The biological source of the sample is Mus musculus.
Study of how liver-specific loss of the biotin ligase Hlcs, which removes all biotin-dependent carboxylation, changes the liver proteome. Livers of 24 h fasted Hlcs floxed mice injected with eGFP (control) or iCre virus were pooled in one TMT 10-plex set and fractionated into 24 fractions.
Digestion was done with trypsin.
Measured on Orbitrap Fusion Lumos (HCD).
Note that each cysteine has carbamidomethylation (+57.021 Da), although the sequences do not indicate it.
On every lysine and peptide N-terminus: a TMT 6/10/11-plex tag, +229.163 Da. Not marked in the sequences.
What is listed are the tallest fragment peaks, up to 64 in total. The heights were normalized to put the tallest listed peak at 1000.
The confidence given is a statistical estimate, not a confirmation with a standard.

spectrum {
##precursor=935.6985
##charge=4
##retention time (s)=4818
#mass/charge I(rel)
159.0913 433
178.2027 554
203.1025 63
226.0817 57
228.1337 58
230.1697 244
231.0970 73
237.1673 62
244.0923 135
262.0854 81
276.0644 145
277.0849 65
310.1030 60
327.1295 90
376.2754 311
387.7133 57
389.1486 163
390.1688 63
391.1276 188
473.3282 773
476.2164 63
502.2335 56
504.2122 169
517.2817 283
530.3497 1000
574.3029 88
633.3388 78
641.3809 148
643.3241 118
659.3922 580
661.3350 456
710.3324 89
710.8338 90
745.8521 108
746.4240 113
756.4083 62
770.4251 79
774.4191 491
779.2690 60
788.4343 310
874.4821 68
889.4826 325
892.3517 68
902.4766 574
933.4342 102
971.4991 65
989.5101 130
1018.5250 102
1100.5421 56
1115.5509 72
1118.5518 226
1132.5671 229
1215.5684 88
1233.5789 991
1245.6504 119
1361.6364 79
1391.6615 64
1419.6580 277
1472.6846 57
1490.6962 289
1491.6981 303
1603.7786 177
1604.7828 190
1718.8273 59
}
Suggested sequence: ATDGSLQSEDWALNM[+15.9949]EICDIINETEEGPK 0.99
Modifications: oxidation on M15 | Calculated mass: 3738.7646 Da | Mass error: +0.1 ppm | Intensity explained: 88%
Explained peaks: 159.0913 is W immonium, 203.1025 is int. ET-CO, 226.0817 is int. NE-H2O, 228.1337 is int. LN, 230.1697 is intact tag, 231.0970 is int. ET, 237.1673 is y(2)(2+), 244.0923 is int. NE, 262.0854 is int. NM[+15.9949], 276.0644 is int. CD, 277.0849 is int. M[+15.9949]E, 376.2754 is y(1), 389.1486 is int. ICD, 390.1688 is int. M[+15.9949]EI, 391.1276 is int. NM[+15.9949]E, 473.3282 is y(2), 502.2335 is int. ICDI, 504.2122 is int. LNM[+15.9949]E, 517.2817 is b(3), 530.3497 is y(3), 574.3029 is b(4), 633.3388 is a(5), 641.3809 is y(4)-H2O, 643.3241 is b(5)-H2O, 659.3922 is y(4), 661.3350 is b(5), 746.4240 is a(6), 756.4083 is b(6)-H2O, 770.4251 is y(5)-H2O, 774.4191 is b(6), 788.4343 is y(5), 874.4821 is a(7), 889.4826 is y(6), 902.4766 is b(7), 971.4991 is b(8)-H2O, 989.5101 is b(8), 1018.5250 is y(7), 1100.5421 is b(9)-H2O, 1115.5509 is y(8)-NH3, 1118.5518 is b(9), 1132.5671 is y(8), 1215.5684 is b(10)-H2O, 1233.5789 is b(10), 1245.6504 is y(9), 1391.6615 is a(11), 1419.6580 is b(11), 1472.6846 is b(12)-H2O, 1490.6962 is b(12), 1491.6981 is b(12) M+1, 1603.7786 is b(13), 1604.7828 is b(13) M+1